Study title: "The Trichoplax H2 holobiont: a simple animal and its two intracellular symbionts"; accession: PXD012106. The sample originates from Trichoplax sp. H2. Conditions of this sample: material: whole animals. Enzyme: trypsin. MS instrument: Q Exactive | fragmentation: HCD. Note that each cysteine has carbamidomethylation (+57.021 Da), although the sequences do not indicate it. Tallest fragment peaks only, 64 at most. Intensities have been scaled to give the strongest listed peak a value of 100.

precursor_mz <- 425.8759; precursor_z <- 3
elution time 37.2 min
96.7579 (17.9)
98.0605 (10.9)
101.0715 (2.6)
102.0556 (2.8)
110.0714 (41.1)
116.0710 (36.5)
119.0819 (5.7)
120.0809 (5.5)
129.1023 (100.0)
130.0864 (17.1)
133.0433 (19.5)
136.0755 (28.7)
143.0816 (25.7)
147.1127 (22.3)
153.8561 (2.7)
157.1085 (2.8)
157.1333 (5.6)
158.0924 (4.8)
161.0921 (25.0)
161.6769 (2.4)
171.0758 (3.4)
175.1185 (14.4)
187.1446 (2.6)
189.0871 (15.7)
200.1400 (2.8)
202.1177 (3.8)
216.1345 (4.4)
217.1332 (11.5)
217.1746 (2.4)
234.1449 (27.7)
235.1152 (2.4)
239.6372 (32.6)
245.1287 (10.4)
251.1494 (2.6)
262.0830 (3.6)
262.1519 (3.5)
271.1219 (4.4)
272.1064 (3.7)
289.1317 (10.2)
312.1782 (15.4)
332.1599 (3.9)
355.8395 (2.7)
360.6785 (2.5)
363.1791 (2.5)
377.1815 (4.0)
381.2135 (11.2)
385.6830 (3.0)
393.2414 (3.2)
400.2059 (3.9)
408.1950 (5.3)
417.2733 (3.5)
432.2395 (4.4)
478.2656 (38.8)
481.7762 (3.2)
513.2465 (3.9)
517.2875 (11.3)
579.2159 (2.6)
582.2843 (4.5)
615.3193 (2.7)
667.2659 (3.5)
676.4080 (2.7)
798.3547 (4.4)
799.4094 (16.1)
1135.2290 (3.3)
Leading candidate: STCKPSHPFSK (99%)
Mods: only the fixed ones
Formula: C55H86N16O17S
Error: -1.5 ppm
Share of listed intensity explained: 56%
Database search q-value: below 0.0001
From protein: Insulin-degrading enzyme (TRIADDRAFT_28404, B3S2Y5)
Order not shown by the fragments: S1-T2, C3-K4, P5-S6
Fragment annotation:
96.7579 (17.9) "unassigned"
98.0605 (10.9) "unassigned"
101.0715 (2.6) "unassigned"
102.0556 (2.8) "unassigned"
110.0714 (41.1) "immonium H"
116.0710 (36.5) "unassigned"
119.0819 (5.7) "unassigned"
120.0809 (5.5) "immonium F"
129.1023 (100.0) "y(1)-H2O"
130.0864 (17.1) "y(1)-NH3"
133.0433 (19.5) "immonium C(cam)"
136.0755 (28.7) "unassigned"
143.0816 (25.7) "unassigned"
147.1127 (22.3) "y(1)"
153.8561 (2.7) "unassigned"
157.1085 (2.8) "unassigned"
157.1333 (5.6) "unassigned"
158.0924 (4.8) "unassigned"
161.0921 (25.0) "a(2)"
161.6769 (2.4) "unassigned"
171.0758 (3.4) "b(2)-H2O"
175.1185 (14.4) "unassigned"
187.1446 (2.6) "unassigned"
189.0871 (15.7) "b(2)"
200.1400 (2.8) "unassigned"
202.1177 (3.8) "unassigned"
216.1345 (4.4) "y(2)-H2O"
217.1332 (11.5) "unassigned"
217.1746 (2.4) "unassigned"
234.1449 (27.7) "y(2)"
235.1152 (2.4) "unassigned"
239.6372 (32.6) "y(4)^2+"
245.1287 (10.4) "unassigned"
251.1494 (2.6) "unassigned"
262.0830 (3.6) "unassigned"
262.1519 (3.5) "unassigned"
271.1219 (4.4) "unassigned"
272.1064 (3.7) "unassigned"
289.1317 (10.2) "unassigned"
312.1782 (15.4) "unassigned"
332.1599 (3.9) "internal PFS"
355.8395 (2.7) "unassigned"
360.6785 (2.5) "unassigned"
363.1791 (2.5) "unassigned"
377.1815 (4.0) "unassigned"
381.2135 (11.2) "y(3)"
385.6830 (3.0) "unassigned"
393.2414 (3.2) "unassigned"
400.2059 (3.9) "y(7)^2+"
408.1950 (5.3) "unassigned"
417.2733 (3.5) "unassigned"
432.2395 (4.4) "unassigned"
478.2656 (38.8) "y(4)"
481.7762 (3.2) "unassigned"
513.2465 (3.9) "unassigned"
517.2875 (11.3) "unassigned"
579.2159 (2.6) "unassigned"
582.2843 (4.5) "unassigned"
615.3193 (2.7) "y(5)"
667.2659 (3.5) "unassigned"
676.4080 (2.7) "unassigned"
798.3547 (4.4) "b(7)"
799.4094 (16.1) "y(7)"
1135.2290 (3.3) "unassigned"